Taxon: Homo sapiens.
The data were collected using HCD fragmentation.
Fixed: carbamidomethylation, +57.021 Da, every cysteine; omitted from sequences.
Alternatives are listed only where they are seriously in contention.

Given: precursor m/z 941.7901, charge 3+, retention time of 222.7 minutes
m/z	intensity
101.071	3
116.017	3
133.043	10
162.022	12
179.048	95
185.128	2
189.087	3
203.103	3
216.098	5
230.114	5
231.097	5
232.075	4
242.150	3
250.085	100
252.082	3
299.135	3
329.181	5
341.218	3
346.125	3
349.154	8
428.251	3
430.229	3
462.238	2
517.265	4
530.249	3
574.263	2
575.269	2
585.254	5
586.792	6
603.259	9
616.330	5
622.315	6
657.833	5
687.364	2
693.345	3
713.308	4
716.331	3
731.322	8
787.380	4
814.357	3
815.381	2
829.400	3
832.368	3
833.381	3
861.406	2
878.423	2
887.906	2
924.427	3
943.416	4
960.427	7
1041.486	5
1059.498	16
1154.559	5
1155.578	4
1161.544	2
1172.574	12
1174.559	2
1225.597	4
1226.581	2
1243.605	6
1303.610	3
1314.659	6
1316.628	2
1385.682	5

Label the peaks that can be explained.
179.048  y1 +C
250.085  y2 +A
349.154  y3 +V
462.238  y4 +L
231.097  b2 +TE
346.125  b3 +D
603.259  b6 +SGL
731.322  b7 +Q
832.368  b8 +T
960.427  b9 +Q
1059.498  b10 +V
1172.574  b11 +I
1243.605  b12 +A
1314.659  b13 +A
1385.682  b14 +A
232.075  y2-H2O
585.254  b6-H2O
713.308  b7-H2O
814.357  b8-H2O
1041.486  b10-H2O
1154.559  b11-H2O
1225.597  b12-H2O
1226.581  b12-NH3
203.103  a2
575.269  a6
185.128  internal IA
189.087  internal ST
216.098  internal SQ
230.114  internal QT
242.150  internal LQ
329.181  internal TQV
341.218  internal QVI
428.251  internal SQLV
430.229  internal TSQL
101.071  immonium Q
133.043  immonium C(cam)

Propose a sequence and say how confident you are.
TEDSGLQTQVIAAATQCALSTSQLVAC
ID confidence: 0.99

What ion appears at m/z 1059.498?
m/z: 1059.498 | Ion: b10 | Description: the first 10 residues (TEDSGLQTQV), charge 1+

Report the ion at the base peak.
At m/z 250.085 the ion is y2, which denotes the last 2 residues (AC), charge 1+.

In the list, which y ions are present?
y1, y2, y3 and y4.